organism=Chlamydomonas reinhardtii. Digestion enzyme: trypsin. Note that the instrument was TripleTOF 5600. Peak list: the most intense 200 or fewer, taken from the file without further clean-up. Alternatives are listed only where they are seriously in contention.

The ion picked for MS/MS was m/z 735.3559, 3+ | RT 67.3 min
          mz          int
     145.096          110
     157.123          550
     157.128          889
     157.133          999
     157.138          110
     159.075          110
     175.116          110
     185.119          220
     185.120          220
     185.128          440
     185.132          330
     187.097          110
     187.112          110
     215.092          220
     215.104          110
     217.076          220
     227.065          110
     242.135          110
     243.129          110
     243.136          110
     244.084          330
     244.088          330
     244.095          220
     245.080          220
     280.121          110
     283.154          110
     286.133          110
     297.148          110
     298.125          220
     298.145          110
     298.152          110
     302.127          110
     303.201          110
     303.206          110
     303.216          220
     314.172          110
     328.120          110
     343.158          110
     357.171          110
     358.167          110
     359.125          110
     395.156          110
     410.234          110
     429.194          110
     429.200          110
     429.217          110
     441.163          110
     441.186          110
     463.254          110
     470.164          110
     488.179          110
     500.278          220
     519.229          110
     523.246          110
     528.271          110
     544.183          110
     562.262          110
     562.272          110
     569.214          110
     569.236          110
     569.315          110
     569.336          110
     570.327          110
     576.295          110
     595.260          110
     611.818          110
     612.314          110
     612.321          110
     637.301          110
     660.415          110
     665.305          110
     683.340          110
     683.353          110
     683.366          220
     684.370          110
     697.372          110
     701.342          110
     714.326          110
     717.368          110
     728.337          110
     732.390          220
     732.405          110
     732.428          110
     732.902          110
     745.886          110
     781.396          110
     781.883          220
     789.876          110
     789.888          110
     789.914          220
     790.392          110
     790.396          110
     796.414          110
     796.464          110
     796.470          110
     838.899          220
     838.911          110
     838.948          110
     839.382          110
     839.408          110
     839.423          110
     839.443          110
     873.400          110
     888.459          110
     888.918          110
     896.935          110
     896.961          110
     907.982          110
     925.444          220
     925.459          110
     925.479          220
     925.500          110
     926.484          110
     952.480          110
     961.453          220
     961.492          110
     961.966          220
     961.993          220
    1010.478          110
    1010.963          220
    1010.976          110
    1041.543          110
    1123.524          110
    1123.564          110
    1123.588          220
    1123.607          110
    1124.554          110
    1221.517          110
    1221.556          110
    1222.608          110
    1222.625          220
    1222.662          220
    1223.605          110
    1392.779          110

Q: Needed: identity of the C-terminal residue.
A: R, that is, arginine.

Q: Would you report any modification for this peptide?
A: Reportable modification: yes; phosphorylation on T11.

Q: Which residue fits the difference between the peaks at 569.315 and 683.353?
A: The interval measures 114.038 and matches asparagine (N), residue mass 114.043.

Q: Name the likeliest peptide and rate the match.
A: ALEDVDAGLVT(ph)DEINHEKR (secure)

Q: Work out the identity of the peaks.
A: 157.133 is a2; 175.116 is y1; 185.128 is b2; 244.095 is internal DAG; 303.216 is y2; 314.172 is b3; 429.200 is b4; 463.254 is y7++; 528.271 is b5; 562.272 is y9-H3PO4++; 569.315 is y4; 611.818 is y10-H3PO4++; 612.314 is y10-H3PO4++ M+1; 612.321 is y10-H3PO4++ M+1; 683.353 is y5; 714.326 is b7; 732.390 is y13-H3PO4++; 789.888 is y14-H3PO4++; 790.392 is y14-H3PO4++ M+1; 790.396 is y14-H3PO4++ M+1; 838.899 is y14++; 896.935 is y16-H3PO4++; 925.479 is y7; 926.484 is y7 M+1; 961.453 is y17-H3PO4++; 1123.564 is y9-H3PO4; 1221.517 is y9; 1222.625 is y10-H3PO4

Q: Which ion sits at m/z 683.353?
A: That's y5 at m/z 683.353, in other words the last 5 residues (NHEKR), charge 1+.

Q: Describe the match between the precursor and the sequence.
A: The theoretical value, m/z 735.3459, yields a relative error of +13.6 ppm.

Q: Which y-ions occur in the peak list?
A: y1, y2, y4, y5, y7, y9 and y14.